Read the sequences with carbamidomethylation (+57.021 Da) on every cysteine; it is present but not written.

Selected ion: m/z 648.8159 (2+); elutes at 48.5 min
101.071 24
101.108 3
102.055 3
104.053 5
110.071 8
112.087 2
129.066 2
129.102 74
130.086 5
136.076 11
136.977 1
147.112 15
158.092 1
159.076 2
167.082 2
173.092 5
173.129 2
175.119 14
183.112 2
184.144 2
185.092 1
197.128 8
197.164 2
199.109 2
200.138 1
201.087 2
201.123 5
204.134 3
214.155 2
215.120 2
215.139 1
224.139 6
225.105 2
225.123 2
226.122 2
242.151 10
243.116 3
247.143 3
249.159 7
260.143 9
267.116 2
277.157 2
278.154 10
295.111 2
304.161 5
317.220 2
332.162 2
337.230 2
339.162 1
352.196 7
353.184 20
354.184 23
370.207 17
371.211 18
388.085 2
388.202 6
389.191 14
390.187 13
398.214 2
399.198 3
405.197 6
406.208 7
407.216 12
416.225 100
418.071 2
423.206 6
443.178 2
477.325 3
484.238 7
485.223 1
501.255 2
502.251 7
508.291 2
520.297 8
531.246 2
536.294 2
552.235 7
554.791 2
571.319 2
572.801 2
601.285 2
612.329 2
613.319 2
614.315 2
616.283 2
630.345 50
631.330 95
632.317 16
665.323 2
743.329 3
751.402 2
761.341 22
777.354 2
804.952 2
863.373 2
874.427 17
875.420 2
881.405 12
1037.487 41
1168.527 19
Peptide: KMYLETDPSGR
Reliability: 99%
Calculated monoisotopic mass: 1295.6180 Da
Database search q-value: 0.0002
Taxon: Mus musculus
Precursor neutral mass: 1295.617 Da
Termini: one end was not made by the enzyme
Explained peaks: y1 (175.12), y4 (416.23), y5 (531.25), y7 (761.34), y8 (874.43), y9 (1037.49), y10 (1168.53), b2 (260.14), b3 (423.21), b4 (536.29), b7 (881.41), y1-NH3 (158.09), y4-H2O (398.21), y4-NH3 (399.20), y7-H2O (743.33), b2-NH3 (243.12), b3-H2O (405.20), a1 (101.11), a4 (508.29), internal-ETDP (443.18), imm(E) (102.06), imm(M) (104.05), imm(R-NH3) (112.09), imm(Y) (136.08)

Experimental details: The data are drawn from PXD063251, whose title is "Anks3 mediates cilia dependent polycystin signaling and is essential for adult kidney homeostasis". Organism(s): Mus musculus. Proteins were proteolysed with trypsin. For these measurements the instrument was Q Exactive Plus.